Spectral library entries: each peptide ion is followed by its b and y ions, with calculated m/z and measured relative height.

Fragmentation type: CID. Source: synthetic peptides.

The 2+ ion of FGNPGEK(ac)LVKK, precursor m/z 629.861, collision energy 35
m/z: 205.097; Int: 6 b2
m/z: 275.208; Int: 8 y2
m/z: 319.140; Int: 17 b3
m/z: 374.276; Int: 5 y3
m/z: 386.685; Int: 1 b7++
m/z: 416.193; Int: 2 b4
m/z: 422.269; Int: 3 y7++
m/z: 470.795; Int: 71 y8++
m/z: 473.214; Int: 2 b5
m/z: 487.360; Int: 7 y4
m/z: 527.816; Int: 46 y9++
m/z: 556.327; Int: 19 y10++
m/z: 556.809; Int: 5 b10++
m/z: 602.257; Int: 7 b6
m/z: 657.466; Int: 16 y5
m/z: 772.362; Int: 6 b7
m/z: 786.508; Int: 6 y6
m/z: 843.530; Int: 13 y7
m/z: 885.446; Int: 10 b8
m/z: 940.583; Int: 100 y8
m/z: 984.515; Int: 18 b9
m/z: 1054.625; Int: 3 y9
m/z: 1111.647; Int: 2 y10
m/z: 1112.610; Int: 9 b10

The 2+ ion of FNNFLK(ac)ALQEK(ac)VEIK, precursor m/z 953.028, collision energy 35
m/z: 376.162; Int: 4 b3
m/z: 389.239; Int: 11 y3
m/z: 488.308; Int: 13 y4
m/z: 523.230; Int: 11 b4
m/z: 635.374; Int: 3 y10++
m/z: 636.314; Int: 12 b5
m/z: 658.413; Int: 22 y5
m/z: 691.916; Int: 4 y11++
m/z: 709.377; Int: 6 b11++
m/z: 758.912; Int: 15 b12++
m/z: 765.451; Int: 6 y12++
m/z: 787.456; Int: 23 y6
m/z: 806.420; Int: 25 b6
m/z: 822.472; Int: 9 y13++
m/z: 823.433; Int: 9 b13++
m/z: 877.457; Int: 18 b7
m/z: 879.975; Int: 2 b14++
m/z: 915.515; Int: 46 y7
m/z: 990.541; Int: 8 b8
m/z: 1028.599; Int: 53 y8
m/z: 1099.636; Int: 100 y9
m/z: 1118.599; Int: 14 b9
m/z: 1247.642; Int: 12 b10
m/z: 1269.741; Int: 72 y10
m/z: 1382.825; Int: 41 y11
m/z: 1417.747; Int: 9 b11
m/z: 1516.816; Int: 14 b12
m/z: 1529.894; Int: 11 y12
m/z: 1645.858; Int: 8 b13
m/z: 1758.943; Int: 7 b14

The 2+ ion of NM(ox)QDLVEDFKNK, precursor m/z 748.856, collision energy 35
m/z: 261.156; Int: 5 y2
m/z: 262.086; Int: 7 b2
m/z: 389.251; Int: 18 y3
m/z: 390.144; Int: 7 b3
m/z: 390.698; Int: 3 y6++
m/z: 440.232; Int: 15 y7++
m/z: 505.171; Int: 1 b4
m/z: 536.319; Int: 100 y4
m/z: 554.288; Int: 3 y9++
m/z: 618.255; Int: 11 b5
m/z: 651.346; Int: 3 y5
m/z: 675.803; Int: 6 b11++
m/z: 691.835; Int: 76 y11++
m/z: 717.324; Int: 42 b6
m/z: 780.389; Int: 2 y6
m/z: 846.366; Int: 2 b7
m/z: 879.457; Int: 1 y7
m/z: 961.393; Int: 35 b8
m/z: 992.541; Int: 3 y8
m/z: 1107.568; Int: 2 y9
m/z: 1235.627; Int: 5 y10
m/z: 1236.557; Int: 4 b10
m/z: 1350.599; Int: 11 b11

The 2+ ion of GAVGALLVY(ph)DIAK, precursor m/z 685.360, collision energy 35
m/z: 218.150; Int: 4 y2
m/z: 228.134; Int: 2 b3
m/z: 285.156; Int: 1 b4
m/z: 331.234; Int: 4 y3
m/z: 356.193; Int: 11 b5
m/z: 446.261; Int: 14 y4
m/z: 451.225; Int: 4 y7++
m/z: 469.277; Int: 41 b6
m/z: 507.767; Int: 1 y8++
m/z: 543.286; Int: 2 y9++
m/z: 571.797; Int: 4 y10++
m/z: 582.361; Int: 70 b7
m/z: 621.331; Int: 20 y11++
m/z: 656.849; Int: 3 y12++
m/z: 788.359; Int: 100 y6
m/z: 901.443; Int: 89 y7
m/z: 924.459; Int: 11 b9
m/z: 1014.527; Int: 29 y8
m/z: 1039.486; Int: 2 b10
m/z: 1085.564; Int: 5 y9
m/z: 1142.586; Int: 14 y10
m/z: 1152.570; Int: 13 b11
m/z: 1223.607; Int: 24 b12